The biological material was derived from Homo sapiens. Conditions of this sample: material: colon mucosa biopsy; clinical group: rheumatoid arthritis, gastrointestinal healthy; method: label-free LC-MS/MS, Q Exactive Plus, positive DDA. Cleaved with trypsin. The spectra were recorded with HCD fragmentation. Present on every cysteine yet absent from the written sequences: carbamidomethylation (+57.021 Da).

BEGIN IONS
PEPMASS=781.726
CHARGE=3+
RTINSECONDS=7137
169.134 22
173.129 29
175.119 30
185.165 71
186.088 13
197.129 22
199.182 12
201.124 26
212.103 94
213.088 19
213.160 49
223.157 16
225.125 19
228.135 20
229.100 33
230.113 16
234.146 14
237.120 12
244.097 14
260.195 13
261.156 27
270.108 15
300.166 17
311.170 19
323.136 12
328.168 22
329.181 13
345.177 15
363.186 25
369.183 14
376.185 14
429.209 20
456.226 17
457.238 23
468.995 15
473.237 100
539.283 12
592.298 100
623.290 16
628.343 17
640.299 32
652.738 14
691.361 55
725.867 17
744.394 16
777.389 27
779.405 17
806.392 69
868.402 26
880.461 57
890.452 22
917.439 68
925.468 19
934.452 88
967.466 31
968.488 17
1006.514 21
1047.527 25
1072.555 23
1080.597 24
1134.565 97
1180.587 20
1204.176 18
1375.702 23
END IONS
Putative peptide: GNKEPNPMVQLSIQDVTQESK via the M+1 peak
Confidence: 80%
Next best: GNKEPNPMVQ[Deamidated]LSIQDVTQESK (10%)
Species: Homo sapiens
Measured neutral mass: 2342.156 Da (M+1 peak)
What each peak is, assuming the first:
  173.129 internal LS-CO
  201.124 internal LS
  212.103 internal PN
  228.135 internal VQ
  229.100 internal PM
  230.113 internal TQ
  234.146 y2
  237.120 y4-H2O^2+
  300.166 b3
  311.170 internal QLS-H2O
  328.168 internal PMV
  329.181 internal QLS
  345.177 y3-H2O
  363.186 y3
  369.183 b7^2+
  429.209 b4
  456.226 internal PMVQ
  473.237 y4-H2O
  592.298 y5
  623.290 b6-NH3
  640.299 b6
  691.361 y6
  806.392 y7
  868.402 b8
  917.439 y8-NH3
  934.452 y8
  967.466 b9
  1047.527 y9
  1134.565 y10
  1375.702 y12